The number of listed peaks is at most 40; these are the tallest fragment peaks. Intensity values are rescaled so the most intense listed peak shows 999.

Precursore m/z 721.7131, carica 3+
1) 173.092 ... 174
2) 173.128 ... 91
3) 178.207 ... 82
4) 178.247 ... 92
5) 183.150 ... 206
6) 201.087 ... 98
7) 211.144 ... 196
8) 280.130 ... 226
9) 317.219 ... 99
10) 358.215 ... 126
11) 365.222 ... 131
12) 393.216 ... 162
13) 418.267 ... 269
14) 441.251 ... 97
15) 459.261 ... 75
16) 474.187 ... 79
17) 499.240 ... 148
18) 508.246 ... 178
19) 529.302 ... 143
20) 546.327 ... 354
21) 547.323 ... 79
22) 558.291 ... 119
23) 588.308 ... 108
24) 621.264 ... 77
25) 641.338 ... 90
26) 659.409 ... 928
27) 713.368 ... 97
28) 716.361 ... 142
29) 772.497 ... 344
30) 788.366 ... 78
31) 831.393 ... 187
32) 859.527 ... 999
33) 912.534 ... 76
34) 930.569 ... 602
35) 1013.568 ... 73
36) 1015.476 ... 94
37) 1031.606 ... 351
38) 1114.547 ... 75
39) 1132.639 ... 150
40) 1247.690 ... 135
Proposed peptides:
  EAPLFTEQDTTASILQTGIK, high
Matched intensity: 77% | Bond coverage: 11 of 19 | Order not shown by the fragments: E1-A2, P3-F5, T6-Q8, D9-T10, G18-K20
Fragment ions: 173.092 a2, 183.150 int(PL-CO), 201.087 b2, 211.144 int(PL), 280.130 b3-H2O, 317.219 y3, 358.215 int(PLF), 393.216 b4-H2O, 418.267 y4, 459.261 int(PLFT), 474.187 int(TEQD), 529.302 y5-NH3, 546.327 y5, 558.291 b5, 588.308 int(PLFTE), 641.338 b6-H2O, 659.409 y6, 716.361 int(PLFTEQ), 772.497 y7, 859.527 y8, 930.569 y9, 1031.606 y10, 1247.690 y12

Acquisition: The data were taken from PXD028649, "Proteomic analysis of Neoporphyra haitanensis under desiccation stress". Derived from Pyropia haitanensis. Experimental condition: material: thalli; treatment: hydrated (control). Proteins were subjected to digestion with trypsin. Acquired on Orbitrap Fusion Lumos with HCD.